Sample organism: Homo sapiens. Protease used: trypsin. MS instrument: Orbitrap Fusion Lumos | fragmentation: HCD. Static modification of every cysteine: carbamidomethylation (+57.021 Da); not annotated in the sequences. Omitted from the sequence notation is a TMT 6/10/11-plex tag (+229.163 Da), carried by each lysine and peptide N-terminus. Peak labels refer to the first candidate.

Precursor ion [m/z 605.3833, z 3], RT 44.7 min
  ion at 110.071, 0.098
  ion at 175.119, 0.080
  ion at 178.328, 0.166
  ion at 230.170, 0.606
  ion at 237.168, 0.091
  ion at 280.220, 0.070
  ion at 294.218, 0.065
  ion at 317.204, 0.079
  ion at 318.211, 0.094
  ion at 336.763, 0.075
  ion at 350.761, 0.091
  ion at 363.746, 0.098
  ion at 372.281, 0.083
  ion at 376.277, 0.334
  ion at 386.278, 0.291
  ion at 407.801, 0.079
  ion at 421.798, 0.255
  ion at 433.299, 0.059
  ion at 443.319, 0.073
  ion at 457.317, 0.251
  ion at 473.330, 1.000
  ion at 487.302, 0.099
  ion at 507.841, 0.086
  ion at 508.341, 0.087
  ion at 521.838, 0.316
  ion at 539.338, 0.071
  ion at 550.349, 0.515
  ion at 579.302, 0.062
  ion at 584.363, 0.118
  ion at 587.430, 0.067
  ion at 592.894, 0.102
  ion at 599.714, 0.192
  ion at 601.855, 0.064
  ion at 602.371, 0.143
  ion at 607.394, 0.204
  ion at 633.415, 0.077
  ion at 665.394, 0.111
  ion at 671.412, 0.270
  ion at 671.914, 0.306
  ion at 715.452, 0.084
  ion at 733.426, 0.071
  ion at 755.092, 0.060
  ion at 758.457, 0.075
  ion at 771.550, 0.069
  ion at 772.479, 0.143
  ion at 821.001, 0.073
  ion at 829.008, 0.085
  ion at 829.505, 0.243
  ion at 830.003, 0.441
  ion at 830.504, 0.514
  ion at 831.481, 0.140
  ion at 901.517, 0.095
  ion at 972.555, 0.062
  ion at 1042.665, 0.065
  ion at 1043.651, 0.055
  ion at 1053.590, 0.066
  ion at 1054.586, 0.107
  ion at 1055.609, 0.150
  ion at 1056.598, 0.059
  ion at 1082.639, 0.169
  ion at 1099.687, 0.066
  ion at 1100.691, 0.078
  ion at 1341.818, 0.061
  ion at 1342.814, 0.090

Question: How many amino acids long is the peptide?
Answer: Length: 11 residues.

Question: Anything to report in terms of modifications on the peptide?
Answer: No, none to report.

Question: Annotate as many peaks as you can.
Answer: [(376.28, "y1 +K"), (473.33, "y2 +P"), (237.17, "y2^2"), (602.37, "y3 +E"), (715.45, "y4 +L"), (772.48, "y5 +G"), (901.52, "y6 +E"), (972.56, "y7 +A"), (587.43, "b1 +K"), (294.22, "b1^2"), (350.76, "b2^2 +L"), (771.55, "b3 +A"), (386.28, "b3^2"), (421.80, "b4^2 +A"), (457.32, "b5^2 +A"), (1042.67, "b6 +E"), (521.84, "b6^2"), (1099.69, "b7 +G"), (550.35, "b7^2"), (1341.82, "b9 +LE"), (671.41, "b9^2"), (584.36, "y3-H2O"), (599.71, "precursor-NH3^3"), (230.17, "intact tag"), (671.91, "b9^2 isotope"), (1100.69, "b7 isotope"), (1342.81, "b9 isotope")]

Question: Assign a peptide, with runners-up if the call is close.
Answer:
1. KLAAAEGLEPK	99%

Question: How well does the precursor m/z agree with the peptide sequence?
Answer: -0.1 ppm, based on a calculated m/z of 605.3833.